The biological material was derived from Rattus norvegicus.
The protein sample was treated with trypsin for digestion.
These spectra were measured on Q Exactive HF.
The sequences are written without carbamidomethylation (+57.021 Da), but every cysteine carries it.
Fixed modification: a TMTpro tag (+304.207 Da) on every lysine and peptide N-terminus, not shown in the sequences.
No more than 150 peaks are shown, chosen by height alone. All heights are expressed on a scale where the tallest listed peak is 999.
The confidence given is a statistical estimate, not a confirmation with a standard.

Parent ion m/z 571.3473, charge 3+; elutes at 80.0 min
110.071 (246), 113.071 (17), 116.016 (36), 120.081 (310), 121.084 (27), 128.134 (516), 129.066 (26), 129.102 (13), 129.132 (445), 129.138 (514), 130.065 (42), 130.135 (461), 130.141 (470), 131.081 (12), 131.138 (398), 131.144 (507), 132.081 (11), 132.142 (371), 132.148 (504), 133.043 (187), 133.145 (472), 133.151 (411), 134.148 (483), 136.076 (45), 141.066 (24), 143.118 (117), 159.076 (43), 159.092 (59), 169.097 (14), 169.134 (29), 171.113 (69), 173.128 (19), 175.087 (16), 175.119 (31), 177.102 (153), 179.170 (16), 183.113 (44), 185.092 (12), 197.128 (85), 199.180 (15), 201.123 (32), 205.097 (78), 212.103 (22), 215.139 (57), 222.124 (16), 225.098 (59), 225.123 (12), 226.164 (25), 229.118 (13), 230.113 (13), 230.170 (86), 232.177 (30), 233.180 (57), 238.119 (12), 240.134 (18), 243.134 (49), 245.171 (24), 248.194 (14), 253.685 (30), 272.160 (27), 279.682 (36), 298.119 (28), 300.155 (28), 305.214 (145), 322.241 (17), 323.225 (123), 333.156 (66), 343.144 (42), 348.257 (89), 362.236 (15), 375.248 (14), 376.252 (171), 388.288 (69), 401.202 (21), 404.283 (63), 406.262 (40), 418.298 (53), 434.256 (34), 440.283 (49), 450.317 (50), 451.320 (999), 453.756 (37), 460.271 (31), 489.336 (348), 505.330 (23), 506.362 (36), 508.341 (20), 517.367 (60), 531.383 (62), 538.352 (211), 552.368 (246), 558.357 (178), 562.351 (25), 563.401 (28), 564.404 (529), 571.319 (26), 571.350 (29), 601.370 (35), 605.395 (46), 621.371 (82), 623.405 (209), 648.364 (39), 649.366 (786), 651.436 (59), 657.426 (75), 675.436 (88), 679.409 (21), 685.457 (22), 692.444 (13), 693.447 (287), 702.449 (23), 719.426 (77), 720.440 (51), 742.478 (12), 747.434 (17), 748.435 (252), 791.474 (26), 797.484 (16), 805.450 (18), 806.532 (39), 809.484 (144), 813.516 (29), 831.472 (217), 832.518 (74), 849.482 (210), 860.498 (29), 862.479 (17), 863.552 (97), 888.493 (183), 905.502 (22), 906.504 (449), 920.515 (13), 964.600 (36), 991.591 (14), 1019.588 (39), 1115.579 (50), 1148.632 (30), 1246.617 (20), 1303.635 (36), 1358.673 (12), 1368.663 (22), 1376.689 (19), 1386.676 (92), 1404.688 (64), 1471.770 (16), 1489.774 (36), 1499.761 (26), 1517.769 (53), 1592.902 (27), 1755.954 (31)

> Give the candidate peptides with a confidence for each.
ALCVTGLELK - 99%

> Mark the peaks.
128.134 -> tag reporter, 129.132 -> tag reporter, 129.138 -> tag reporter, 130.135 -> tag reporter, 130.141 -> tag reporter, 131.081 -> TG-CO internal, 131.138 -> tag reporter, 131.144 -> tag reporter, 132.142 -> tag reporter, 132.148 -> tag reporter, 133.043 -> immonium C(cam), 133.145 -> tag reporter, 133.151 -> tag reporter, 134.148 -> tag reporter, 141.066 -> TG-H2O internal, 143.118 -> GL-CO internal, 159.076 -> TG internal, 171.113 -> GL internal, 173.128 -> VT-CO internal, 183.113 -> VT-H2O internal, 201.123 -> VT internal, 215.139 -> LE-CO internal, 225.123 -> LE-H2O internal, 226.164 -> y1++, 243.134 -> LE internal, 272.160 -> TGL internal, 300.155 -> GLE internal, 305.214 -> whole tag, 348.257 -> a1, 376.252 -> b1, 401.202 -> TGLE internal, 451.320 -> y1, 489.336 -> b2, 564.404 -> y2, 571.350 -> precursor+++, 621.371 -> a3, 649.366 -> b3, 675.436 -> y3-H2O, 693.447 -> y3, 720.440 -> a4, 748.435 -> b4, 806.532 -> y4, 831.472 -> b5-H2O, 849.482 -> b5, 863.552 -> y5, 888.493 -> b6-H2O, 906.504 -> b6, 964.600 -> y6, 991.591 -> a7, 1019.588 -> b7, 1148.632 -> b8

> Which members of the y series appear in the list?
y1, y2, y3, y4, y5 and y6.